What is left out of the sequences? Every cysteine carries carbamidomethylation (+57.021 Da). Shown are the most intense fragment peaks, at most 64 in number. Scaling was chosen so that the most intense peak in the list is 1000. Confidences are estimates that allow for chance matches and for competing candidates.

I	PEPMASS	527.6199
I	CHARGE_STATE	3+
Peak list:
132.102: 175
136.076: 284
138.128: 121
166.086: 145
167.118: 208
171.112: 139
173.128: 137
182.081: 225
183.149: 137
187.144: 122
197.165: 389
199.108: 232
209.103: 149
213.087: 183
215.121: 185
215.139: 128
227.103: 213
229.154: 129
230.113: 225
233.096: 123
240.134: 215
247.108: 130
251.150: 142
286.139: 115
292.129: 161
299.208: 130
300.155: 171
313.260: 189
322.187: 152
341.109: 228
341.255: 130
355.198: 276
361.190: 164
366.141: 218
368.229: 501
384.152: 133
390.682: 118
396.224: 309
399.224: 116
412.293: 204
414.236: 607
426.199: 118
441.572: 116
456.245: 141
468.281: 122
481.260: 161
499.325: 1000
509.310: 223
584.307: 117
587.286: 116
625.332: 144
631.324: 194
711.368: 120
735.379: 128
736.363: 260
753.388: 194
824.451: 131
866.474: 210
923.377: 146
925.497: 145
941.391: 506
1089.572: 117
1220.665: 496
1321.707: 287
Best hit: KMTPEKIQDLHAGL
How sure: very high
Modifications: none
Chemical formula: C69H117N19O21S
Calculated mass: 1579.8392 Da
Share of listed intensity explained: 18%
Protein: Probable delta-1-pyrroline-5-carboxylate synthase (alh-13, P54889)
Protein positions: 421-434
Species: Caenorhabditis elegans
Fragment matches: 132.10 y1; 171.11 y2-18; 361.19 b3; 584.31 b10-17^2; 587.29 b5; 625.33 y6; 735.38 y7-18; 736.36 y7-17; 753.39 y7; 866.47 y8; 1220.67 y11; 1321.71 b11

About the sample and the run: Sample from Caenorhabditis elegans. Experimental condition: strain: syp-4::ha(ie29); gfp::cosa-1(meIs8); genotype: HA-tagged SYP-4, GFP-tagged COSA-1; material: meiotic nuclei from germline; time: young adult (48 hours after L1); medium: peptone-enriched nematode growth medium with E. coli OP50; treatment: bait: anti-HA antibody (SYP-4::HA); extract: anti-HA immunoprecipitation, in-gel digestion. Digest: chymotrypsin.